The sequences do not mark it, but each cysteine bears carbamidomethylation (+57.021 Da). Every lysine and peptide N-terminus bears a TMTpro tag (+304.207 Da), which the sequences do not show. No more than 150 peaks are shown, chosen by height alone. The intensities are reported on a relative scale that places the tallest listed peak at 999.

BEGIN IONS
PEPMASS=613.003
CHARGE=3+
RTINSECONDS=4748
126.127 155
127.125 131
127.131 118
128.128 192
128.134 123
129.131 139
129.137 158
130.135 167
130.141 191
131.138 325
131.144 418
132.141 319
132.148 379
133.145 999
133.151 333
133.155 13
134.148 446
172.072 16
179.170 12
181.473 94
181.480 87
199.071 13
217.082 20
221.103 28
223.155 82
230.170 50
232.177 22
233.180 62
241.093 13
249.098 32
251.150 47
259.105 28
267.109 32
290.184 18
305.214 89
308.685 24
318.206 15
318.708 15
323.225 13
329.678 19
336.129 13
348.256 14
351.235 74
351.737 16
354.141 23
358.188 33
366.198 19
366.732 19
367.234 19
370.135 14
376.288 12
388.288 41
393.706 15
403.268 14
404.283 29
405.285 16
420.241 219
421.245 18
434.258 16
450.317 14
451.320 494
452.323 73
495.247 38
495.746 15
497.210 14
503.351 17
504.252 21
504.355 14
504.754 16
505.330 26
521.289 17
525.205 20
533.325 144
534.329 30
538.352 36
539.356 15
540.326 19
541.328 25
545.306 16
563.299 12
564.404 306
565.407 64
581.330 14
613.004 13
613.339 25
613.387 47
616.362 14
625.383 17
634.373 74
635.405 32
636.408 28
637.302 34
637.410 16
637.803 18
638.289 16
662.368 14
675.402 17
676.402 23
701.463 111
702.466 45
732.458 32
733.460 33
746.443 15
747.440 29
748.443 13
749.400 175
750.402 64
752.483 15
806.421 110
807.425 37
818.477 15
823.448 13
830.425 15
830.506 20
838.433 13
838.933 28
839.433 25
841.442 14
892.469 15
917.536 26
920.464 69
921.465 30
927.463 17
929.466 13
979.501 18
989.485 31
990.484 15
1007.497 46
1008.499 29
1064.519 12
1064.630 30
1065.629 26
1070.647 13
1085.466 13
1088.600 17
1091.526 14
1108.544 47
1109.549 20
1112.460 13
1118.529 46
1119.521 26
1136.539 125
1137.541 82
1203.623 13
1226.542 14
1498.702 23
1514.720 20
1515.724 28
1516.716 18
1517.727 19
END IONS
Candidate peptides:
  DITDGNSEHLK: confident
PTMs: only the fixed ones | Monoisotopic mass: 1835.9874 Da | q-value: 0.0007 | Termini: one end was not made by the enzyme
Fragment assignments:
126.127  reporter ion
127.125  reporter ion
127.131  reporter ion
128.128  reporter ion
128.134  reporter ion
129.131  reporter ion
129.137  reporter ion
130.135  reporter ion
130.141  reporter ion
131.138  reporter ion
131.144  reporter ion
132.141  reporter ion
132.148  reporter ion
133.145  reporter ion
133.151  reporter ion
133.155  reporter ion
134.148  reporter ion
172.072  GN internal
199.071  TD-18 internal
217.082  TD internal
223.155  HL-28 internal
241.093  GNS-18 internal
249.098  EH-18 internal
251.150  HL internal
259.105  GNS internal
267.109  EH internal
305.214  whole tag
336.129  SEH-18 internal
351.235  y3^2
351.737  y3^2+i
354.141  SEH internal
420.241  b1
421.245  b1+i
451.320  y1
452.323  y1+i
505.330  a2
533.325  b2
534.329  b2+i
564.404  y2
565.407  y2+i
613.004  p^3
613.339  p^3+i
616.362  b3-18
634.373  b3
637.302  b9^2
637.803  b9^2+i
701.463  y3
702.466  y3+i
749.400  b4
750.402  b4+i
806.421  b5
807.425  b5+i
830.506  y4
892.469  a6
917.536  y5
920.464  b6
921.465  b6+i
979.501  a7
989.485  b7-18
990.484  b7-18+i
1007.497  b7
1008.499  b7+i
1088.600  y7
1108.544  a8
1109.549  a8+i
1118.529  b8-18
1136.539  b8
1137.541  b8+i
1203.623  y8

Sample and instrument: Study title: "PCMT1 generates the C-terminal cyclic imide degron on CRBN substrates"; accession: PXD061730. Species listed for the study: Homo sapiens and Mus musculus. Sample details: run type: fraction series; material: hippocampus; tmt channels: wild type and Crbn knockout mice (4 each); fraction: 14. The protease here was trypsin. Run on Orbitrap Eclipse, fragmented with HCD.